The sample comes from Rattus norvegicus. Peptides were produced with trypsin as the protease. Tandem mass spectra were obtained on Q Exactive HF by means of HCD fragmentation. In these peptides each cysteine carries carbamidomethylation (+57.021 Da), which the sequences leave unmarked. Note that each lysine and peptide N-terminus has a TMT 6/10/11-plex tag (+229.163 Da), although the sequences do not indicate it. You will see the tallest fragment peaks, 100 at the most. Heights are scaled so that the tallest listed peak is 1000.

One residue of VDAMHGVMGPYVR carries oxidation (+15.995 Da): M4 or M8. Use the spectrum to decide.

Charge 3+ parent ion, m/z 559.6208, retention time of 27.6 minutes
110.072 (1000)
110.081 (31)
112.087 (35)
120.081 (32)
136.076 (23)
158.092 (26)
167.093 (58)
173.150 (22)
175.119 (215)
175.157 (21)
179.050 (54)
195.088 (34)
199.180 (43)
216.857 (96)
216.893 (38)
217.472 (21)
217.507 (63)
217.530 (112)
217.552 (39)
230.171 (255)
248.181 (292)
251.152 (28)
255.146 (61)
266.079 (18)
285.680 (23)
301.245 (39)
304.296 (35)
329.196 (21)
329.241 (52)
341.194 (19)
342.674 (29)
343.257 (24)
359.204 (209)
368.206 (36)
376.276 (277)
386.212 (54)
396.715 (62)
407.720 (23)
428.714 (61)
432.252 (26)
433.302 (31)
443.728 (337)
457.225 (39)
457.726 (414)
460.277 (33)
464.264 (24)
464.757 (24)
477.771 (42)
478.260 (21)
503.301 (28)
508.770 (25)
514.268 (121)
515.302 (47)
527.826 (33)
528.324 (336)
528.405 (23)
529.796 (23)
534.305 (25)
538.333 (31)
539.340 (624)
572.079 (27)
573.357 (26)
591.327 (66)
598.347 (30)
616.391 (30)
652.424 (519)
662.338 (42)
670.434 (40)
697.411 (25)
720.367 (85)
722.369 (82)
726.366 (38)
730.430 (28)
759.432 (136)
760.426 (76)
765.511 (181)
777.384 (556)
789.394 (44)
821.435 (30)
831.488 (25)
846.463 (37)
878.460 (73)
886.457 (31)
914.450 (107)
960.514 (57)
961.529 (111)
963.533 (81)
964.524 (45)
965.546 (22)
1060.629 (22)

There is a fit between b6++ at 428.714, y6 at 722.369 and y8 at 878.460 and M4, and none between b6++ at 428.714, y6 at 722.369 and y8 at 878.460 and M8. Answer: M4 (VDAM(ox)HGVMGPYVR).

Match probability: 0.99
Ion assignments:
y1 +R 175.119
y4 +PYV 534.305
y5 +G 591.327
y6 +M 722.369
y7 +V 821.435
y8 +G 878.460
b1 +V 329.241
b3 +DA 515.302
b4 +M(ox) 662.338
b6++ +HG 428.714
y1-NH3 158.092
a1 301.245
Imm-H 110.072
Imm-R-NH3 112.087
Imm-Y 136.076
whole tag 230.171